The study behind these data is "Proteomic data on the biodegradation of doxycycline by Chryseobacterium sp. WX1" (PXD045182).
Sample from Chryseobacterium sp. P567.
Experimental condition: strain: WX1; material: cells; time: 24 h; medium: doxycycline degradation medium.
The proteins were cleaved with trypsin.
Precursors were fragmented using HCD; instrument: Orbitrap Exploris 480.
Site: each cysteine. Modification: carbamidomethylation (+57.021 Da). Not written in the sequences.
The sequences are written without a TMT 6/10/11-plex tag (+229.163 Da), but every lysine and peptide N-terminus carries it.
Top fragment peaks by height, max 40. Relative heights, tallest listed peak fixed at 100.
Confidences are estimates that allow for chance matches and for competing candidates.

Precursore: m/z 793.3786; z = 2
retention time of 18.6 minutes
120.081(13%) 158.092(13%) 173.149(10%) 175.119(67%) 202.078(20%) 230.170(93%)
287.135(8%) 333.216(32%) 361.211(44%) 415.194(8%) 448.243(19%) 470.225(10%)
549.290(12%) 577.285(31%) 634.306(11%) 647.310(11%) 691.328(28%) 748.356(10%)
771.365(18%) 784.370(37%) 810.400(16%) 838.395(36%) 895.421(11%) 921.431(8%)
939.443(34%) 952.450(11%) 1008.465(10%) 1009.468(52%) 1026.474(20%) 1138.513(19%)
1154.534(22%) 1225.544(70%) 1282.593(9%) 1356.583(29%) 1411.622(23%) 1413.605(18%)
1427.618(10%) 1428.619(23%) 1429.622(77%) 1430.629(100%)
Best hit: MSEGGFTSQQER (confident)
PTMs: only the fixed ones
Elemental formula: C62[13C]4H105N18[15N]O24S
Calculated monoisotopic mass: 1584.7405 Da
Precursor mass error: +1.3 ppm
Share of listed intensity explained: 69%
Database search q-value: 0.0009
From protein: Catalase (EU348_10760, A0A411DMR4)
Position in protein: 422-433
Measured neutral mass: 1584.743 Da
Annotated peaks:
175.119,y1 +R
647.310,y5
748.356,y6 +T
895.421,y7 +F
952.450,y8 +G
1009.468,y9 +G
1138.513,y10 +E
1225.544,y11 +S
361.211,b1 +M
448.243,b2 +S
577.285,b3 +E
634.306,b4 +G
691.328,b5 +G
838.395,b6 +F
939.443,b7 +T
1026.474,b8 +S
1154.534,b9 +Q
1282.593,b10 +Q
158.092,y1-NH3
287.135,y2-NH3
415.194,y3-NH3
921.431,b7-H2O
1008.465,b8-H2O
333.216,a1
549.290,a3
810.400,a6
784.370,parent-H2O(2+)
120.081,F immonium
230.170,whole tag